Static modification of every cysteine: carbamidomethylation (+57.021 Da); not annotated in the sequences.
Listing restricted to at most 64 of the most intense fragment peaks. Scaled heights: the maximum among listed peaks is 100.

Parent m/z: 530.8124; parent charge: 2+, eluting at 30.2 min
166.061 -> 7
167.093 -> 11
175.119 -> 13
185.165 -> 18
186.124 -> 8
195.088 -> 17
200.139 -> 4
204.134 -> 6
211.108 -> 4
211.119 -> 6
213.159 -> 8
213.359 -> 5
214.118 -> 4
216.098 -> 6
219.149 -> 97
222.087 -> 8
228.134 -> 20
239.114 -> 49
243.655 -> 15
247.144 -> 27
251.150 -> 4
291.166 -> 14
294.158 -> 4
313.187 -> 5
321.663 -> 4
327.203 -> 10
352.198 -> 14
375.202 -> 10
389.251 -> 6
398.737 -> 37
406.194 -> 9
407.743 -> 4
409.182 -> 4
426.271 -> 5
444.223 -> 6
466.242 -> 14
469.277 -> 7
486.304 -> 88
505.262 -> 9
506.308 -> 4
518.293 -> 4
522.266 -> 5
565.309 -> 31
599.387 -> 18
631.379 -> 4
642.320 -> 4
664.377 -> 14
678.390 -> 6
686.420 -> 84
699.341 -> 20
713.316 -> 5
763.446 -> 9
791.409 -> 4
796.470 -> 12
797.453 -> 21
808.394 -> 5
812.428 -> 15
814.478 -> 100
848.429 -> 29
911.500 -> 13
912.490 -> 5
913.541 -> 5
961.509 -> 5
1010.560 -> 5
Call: FVQSLPK(+86.04)R
Probability correct: 90%
Runners-up: n/a
Modified residues: hydroxyisobutyrylation on K7
Chemical formula: C49H81N13O13
Measured neutral mass: 1059.610 Da
Ion assignments:
166.061 -> 7 ?
167.093 -> 11 ?
175.119 -> 13 y1
185.165 -> 18 ?
186.124 -> 8 ?
195.088 -> 17 ?
200.139 -> 4 int(VQ-CO)
204.134 -> 6 ?
211.108 -> 4 ?
211.119 -> 6 ?
213.159 -> 8 ?
213.359 -> 5 ?
214.118 -> 4 ?
216.098 -> 6 int(QS)
219.149 -> 97 a2
222.087 -> 8 ?
228.134 -> 20 int(VQ)
239.114 -> 49 ?
243.655 -> 15 ?
247.144 -> 27 b2
251.150 -> 4 ?
291.166 -> 14 ?
294.158 -> 4 ?
313.187 -> 5 ?
321.663 -> 4 ?
327.203 -> 10 ?
352.198 -> 14 ?
375.202 -> 10 b3
389.251 -> 6 y2
398.737 -> 37 y6-H2O²⁺
406.194 -> 9 ?
407.743 -> 4 y6²⁺
409.182 -> 4 ?
426.271 -> 5 ?
444.223 -> 6 b4-H2O
466.242 -> 14 ?
469.277 -> 7 y3-NH3
486.304 -> 88 y3
505.262 -> 9 ?
506.308 -> 4 ?
518.293 -> 4 ?
522.266 -> 5 ?
565.309 -> 31 ?
599.387 -> 18 y4
631.379 -> 4 ?
642.320 -> 4 ?
664.377 -> 14 ?
678.390 -> 6 ?
686.420 -> 84 y5
699.341 -> 20 ?
713.316 -> 5 ?
763.446 -> 9 ?
791.409 -> 4 ?
796.470 -> 12 y6-H2O
797.453 -> 21 y6-NH3
808.394 -> 5 ?
812.428 -> 15 ?
814.478 -> 100 y6
848.429 -> 29 ?
911.500 -> 13 ?
912.490 -> 5 ?
913.541 -> 5 y7
961.509 -> 5 ?
1010.560 -> 5 ?

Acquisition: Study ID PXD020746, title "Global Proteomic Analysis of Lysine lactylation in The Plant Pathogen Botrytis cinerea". Experimental condition: organism: Botrytis cinerea; strain: B05.10; material: mycelium; genotype: wild type; medium: YEPD; extract: anti-lactyllysine enriched tryptic peptides. Digestion: trypsin. Instrument: Q Exactive HF, HCD.